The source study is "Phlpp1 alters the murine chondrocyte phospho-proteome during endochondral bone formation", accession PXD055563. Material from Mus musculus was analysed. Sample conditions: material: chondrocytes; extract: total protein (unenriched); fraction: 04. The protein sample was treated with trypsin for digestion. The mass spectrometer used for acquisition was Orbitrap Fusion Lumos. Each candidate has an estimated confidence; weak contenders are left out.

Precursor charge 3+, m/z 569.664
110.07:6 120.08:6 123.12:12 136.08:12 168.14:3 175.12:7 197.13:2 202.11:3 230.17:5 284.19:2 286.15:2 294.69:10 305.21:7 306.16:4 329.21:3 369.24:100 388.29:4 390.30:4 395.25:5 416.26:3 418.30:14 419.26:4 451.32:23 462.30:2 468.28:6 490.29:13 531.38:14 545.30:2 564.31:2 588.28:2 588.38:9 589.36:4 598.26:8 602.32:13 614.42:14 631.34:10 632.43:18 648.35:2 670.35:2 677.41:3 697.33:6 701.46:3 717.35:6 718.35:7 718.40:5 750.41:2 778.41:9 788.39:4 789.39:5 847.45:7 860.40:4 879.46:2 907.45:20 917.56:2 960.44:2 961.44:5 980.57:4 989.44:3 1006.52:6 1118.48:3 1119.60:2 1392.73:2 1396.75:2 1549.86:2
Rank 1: [TMTpro]-YYFEVLHK[TMTpro] - firm
Explained intensity: 28%
Source protein: Beta-1,4-N-acetylgalactosaminyltransferase 3 (B4galnt3, Q6L8S8)
Precursor neutral mass: 1705.970 Da
Annotated peaks: 110.07 immonium H, 120.08 immonium F, 136.08 immonium Y, 294.69 y2++, 305.21 intact tag, 451.32 y1, 468.28 b1, 588.38 y2, 631.34 b2, 701.46 y3, 750.41 a3, 778.41 b3, 879.46 a4, 907.45 b4, 1006.52 b5, 1119.60 b6